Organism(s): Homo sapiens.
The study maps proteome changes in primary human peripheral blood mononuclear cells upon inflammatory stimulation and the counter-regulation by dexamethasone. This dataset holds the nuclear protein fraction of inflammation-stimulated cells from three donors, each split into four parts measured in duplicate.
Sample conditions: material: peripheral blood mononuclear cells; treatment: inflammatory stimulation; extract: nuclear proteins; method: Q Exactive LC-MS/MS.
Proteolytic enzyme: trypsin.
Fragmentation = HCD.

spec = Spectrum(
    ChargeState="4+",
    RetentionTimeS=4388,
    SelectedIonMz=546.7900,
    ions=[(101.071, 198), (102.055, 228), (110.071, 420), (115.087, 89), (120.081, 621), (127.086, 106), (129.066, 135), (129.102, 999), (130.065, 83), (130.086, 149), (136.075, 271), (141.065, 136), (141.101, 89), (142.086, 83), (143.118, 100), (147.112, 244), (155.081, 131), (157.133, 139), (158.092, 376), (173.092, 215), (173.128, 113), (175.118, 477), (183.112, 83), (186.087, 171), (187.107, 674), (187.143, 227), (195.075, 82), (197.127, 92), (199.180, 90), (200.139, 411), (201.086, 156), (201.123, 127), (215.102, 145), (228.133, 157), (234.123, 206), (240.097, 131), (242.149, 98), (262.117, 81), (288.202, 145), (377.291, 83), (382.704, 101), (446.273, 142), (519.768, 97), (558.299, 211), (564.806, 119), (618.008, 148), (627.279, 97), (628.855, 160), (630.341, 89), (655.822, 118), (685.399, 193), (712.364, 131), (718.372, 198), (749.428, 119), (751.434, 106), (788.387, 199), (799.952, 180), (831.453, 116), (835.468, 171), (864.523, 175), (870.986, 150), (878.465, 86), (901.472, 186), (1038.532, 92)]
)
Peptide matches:
- NAEQ(+0.98)AATQLKVQLQEAERR | 0.90
- N(+0.98)AEQAATQLKVQLQEAERR | 0.05
Mods: deamidation on Q4
Formula: C90H154N30O33
Theoretical neutral mass: 2183.1295 Da
From protein: Kinectin (KTN1, Q86UP2)
Observed mass: 2183.131 Da
Order taken from the database: N1-A2, E3-Q4, V11-Q12, L13-R18
Assigned peaks for the leading candidate:
mz,ion
101.071,Imm-Q
102.055,Imm-E
158.092,a2
175.118,y1
186.087,b2
519.768,b10-H2O 2+
564.806,y9 2+
628.855,y10 2+
685.399,y11 2+
749.428,y12 2+
799.952,y13 2+
835.468,y14 2+
870.986,y15 2+
901.472,y7
1038.532,b10-H2O